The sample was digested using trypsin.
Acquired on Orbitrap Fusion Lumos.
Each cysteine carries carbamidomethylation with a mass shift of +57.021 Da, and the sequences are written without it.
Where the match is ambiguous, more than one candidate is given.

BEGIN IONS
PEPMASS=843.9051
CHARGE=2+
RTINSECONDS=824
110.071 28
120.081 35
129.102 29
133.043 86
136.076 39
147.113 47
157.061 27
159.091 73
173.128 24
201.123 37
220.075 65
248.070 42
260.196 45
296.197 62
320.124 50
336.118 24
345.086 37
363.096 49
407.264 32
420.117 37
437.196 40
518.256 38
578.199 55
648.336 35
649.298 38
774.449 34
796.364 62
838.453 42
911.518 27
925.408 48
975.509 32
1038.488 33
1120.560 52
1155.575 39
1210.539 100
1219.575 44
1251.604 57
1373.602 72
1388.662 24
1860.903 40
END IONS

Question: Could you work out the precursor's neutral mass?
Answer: The neutral mass is 1685.796 Da, from (m/z − 1.00728) × 2.

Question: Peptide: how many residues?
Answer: The peptide is 14 residues long.

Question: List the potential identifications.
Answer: LSIYGDLEFMNEQK
Confidence: 0.99

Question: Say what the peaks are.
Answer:
- y10, 1210.539
- y11, 1373.602
- b3-H2O, 296.197
- y6, 796.364
- y7, 925.408
- y1, 147.113
- Y immonium, 136.076
- y4, 518.256
- y5, 649.298
- b2, 201.123
- F immonium, 120.081
- y8, 1038.488
- y1-H2O, 129.102
- int. YGD, 336.118
- a2, 173.128

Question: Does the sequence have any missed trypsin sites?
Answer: None.